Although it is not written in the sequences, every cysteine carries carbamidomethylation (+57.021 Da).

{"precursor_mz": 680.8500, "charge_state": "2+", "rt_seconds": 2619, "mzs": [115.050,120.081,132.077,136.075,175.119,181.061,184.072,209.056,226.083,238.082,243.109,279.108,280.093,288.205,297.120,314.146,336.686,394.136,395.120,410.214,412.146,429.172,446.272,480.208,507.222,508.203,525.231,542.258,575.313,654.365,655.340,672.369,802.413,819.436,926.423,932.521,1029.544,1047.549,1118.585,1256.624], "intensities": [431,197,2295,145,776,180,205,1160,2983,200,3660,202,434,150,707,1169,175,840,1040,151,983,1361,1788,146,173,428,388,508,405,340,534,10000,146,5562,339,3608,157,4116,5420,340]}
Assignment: NQADLFPEGTIR
Assignment confidence: 0.99
Alternative assignments: none close
Molecular formula: C59H93N17O20
Matched intensity: 84%
Backbone bonds with an ion: 9 of 11
From protein: DNA-directed RNA polymerases I and III subunit RPAC1 (POLR1C, O15160)
Protein positions: 180-191
Organism: Homo sapiens
Neutral mass: 1359.685 Da
Order not fixed by the main ion series: N1-Q2, G9-T10
What each peak is:
y6	672.369
y7	819.436
y10	1118.585
y9	1047.549
b2	243.109
y8	932.521
b2-NH3	226.083
y4	446.272
b4	429.172
b3	314.146
b4-NH3	412.146
y1	175.119
b3-NH3	297.120
y6-NH3	655.340
b5	542.258
y5	575.313
b5-NH3	525.231
y6-H2O	654.365
F immonium	120.081
y6^2	336.686
y9-H2O	1029.544
y2	288.205
y7-NH3	802.413

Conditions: This sample is of Homo sapiens origin. The data were collected using HCD fragmentation.